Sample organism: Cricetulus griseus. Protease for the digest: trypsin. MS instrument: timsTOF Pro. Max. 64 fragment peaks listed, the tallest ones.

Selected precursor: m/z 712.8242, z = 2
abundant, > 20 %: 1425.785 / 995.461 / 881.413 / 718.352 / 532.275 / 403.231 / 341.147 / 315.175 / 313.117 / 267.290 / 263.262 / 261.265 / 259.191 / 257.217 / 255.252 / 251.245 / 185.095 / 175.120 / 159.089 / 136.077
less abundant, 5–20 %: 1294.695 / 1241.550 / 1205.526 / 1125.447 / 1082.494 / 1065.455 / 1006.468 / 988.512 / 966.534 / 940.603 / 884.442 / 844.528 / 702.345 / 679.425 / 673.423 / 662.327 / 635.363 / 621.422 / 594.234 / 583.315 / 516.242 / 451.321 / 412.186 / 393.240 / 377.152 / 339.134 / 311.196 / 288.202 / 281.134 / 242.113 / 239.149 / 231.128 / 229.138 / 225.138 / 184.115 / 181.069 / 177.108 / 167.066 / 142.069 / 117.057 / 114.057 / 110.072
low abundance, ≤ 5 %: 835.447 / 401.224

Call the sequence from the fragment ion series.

The precursor at m/z 712.8242, charge 2+, has a neutral mass of 1423.634 Da.

y ions in order from the C-terminus, measured from water plus a proton (19.018):
y1 175.120: +156.102 = R
y2 288.202: +113.082 = L/I
y3 403.231: +115.029 = D
y4 532.275: +129.044 = E
y5 718.352: +186.077 = W
y6 881.413: +163.061 = Y
y7 995.461: +114.048 = N
y8 1082.494: +87.033 = S
Mass difference, last y ion to MH+: 342.15 = an unassigned stretch

b series, N-terminal residue first, counted from a proton (1.007):
b1 114.057: +113.050 = A with the terminal +42.01
b2 185.095: +71.038 = A
b3 242.113: +57.018 = G

Given the precursor mass, the b ion at 242.113 and the y ion at 1082.494 break bonds that are 101.04 apart: T

Spectrum assigned to [Acetyl]-AAGTSNYWEDLR (calc. 1423.637 Da). The mass differences alone cannot distinguish L from I.

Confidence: 0.99
Assigned peaks: b1 (114.057) | imm. Y (136.077) | imm. W (159.089) | y1 (175.120) | b2 (185.095) | b3 (242.113) | y2 (288.202) | y3 (403.231) | b5-H2O (412.186) | y4 (532.275) | y5 (718.352) | y6 (881.413) | y7 (995.461) | y8-NH3 (1065.455) | y8 (1082.494)